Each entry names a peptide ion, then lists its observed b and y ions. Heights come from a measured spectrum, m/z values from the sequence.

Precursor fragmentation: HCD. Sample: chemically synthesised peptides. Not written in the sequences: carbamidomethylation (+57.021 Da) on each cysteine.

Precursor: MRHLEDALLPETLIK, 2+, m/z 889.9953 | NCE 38
147.113 27 y_1
260.197 22 y_2
288.149 8 b_2
373.281 5 y_3
427.203 35 b_7^2
474.329 10 y_4
483.745 25 b_8^2
538.292 3 b_4
540.287 10 b_9^2
653.335 2 b_11^2
667.334 7 b_5
700.424 13 y_6
703.858 4 b_12^2
782.361 45 b_6
853.398 26 b_7
966.483 60 b_8
1079.567 100 b_9
1305.662 14 b_11
1406.710 8 b_12
1519.794 4 b_13

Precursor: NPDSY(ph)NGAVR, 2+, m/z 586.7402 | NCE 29
175.119 13 y_1
212.103 9 b_2
274.187 8 y_2
327.130 2 b_3
345.224 4 y_3
402.246 14 y_4
414.162 2 b_4
423.679 2 y_7^2
481.192 3 y_8^2
516.289 20 y_5
529.719 100 y_9^2
759.319 12 y_6
846.351 36 y_7
961.378 24 y_8
1058.430 2 y_9

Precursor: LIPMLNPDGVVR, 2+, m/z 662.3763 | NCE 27
227.175 4 b_2
430.277 2 y_4
549.292 100 y_10^2
642.357 13 y_6
756.400 9 y_7
869.484 11 y_8
1000.524 3 y_9
1097.577 16 y_10